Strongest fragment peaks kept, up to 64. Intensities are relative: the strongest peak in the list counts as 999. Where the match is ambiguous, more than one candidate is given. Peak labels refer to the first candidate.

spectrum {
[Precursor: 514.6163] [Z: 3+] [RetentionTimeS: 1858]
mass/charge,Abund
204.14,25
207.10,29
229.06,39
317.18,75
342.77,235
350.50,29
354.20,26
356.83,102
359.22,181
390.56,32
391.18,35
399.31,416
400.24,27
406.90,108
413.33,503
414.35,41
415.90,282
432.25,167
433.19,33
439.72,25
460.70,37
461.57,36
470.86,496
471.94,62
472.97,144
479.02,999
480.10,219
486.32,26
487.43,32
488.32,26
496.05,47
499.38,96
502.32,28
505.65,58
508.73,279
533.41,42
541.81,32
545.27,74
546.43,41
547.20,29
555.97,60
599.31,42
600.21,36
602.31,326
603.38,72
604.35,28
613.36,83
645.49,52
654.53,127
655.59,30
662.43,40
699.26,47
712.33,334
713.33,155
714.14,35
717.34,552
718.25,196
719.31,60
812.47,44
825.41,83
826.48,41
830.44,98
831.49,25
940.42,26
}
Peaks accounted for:
- y2, 204.14
- y3, 317.18
- y4, 432.25
- y5, 545.27
- y6, 602.31
- y7, 717.34
- y7 2+, 359.22
- y8, 830.44
- y8 2+, 415.90
- y13 2+, 654.53
- b6, 599.31
- b7, 712.33
- b7 2+, 356.83
- b8, 825.41
- b8 2+, 413.33
- b9, 940.42
- b9 2+, 470.86
- b10 2+, 499.38
- b12 2+, 613.36
- y8-H2O 2+, 406.90
- a2, 207.10
- precursor-H2O 3+, 508.73
- y4 isotope, 433.19
- y6 isotope, 603.38
- b7 isotope, 713.33
- y7 isotope, 718.25
- b8 isotope, 826.48
- y8 isotope, 831.49
Best match: AYVHGAILDGLDLGK, 99%
Modified residues: none
Elemental formula: C70H112N18O21
Monoisotopic mass: 1540.8249 Da
Precursor mass error: +1.4 ppm
Explained intensity: 59%
Bond coverage: 9 of 14
Protein: Hydroxymethylpyrimidine/phosphomethylpyrimidine kinase (B2M23_09900, A0AAC9W396)
Measured neutral mass: 1540.827 Da
Stretches of unproven order: A1-Y2, V3-A6, G14-K15

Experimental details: The sample is from Eubacterium limosum. Conditions of this sample: strain: ATCC 8486; genome: CP019962.1; material: cells; treatment: gamma-butyrobetaine as growth substrate; dose: 50 mM; medium: defined anaerobic low salt medium. Enzymatic digestion was performed using trypsin. Acquisition instrument: Orbitrap Fusion. Fragment tolerance: 0.5 m/z.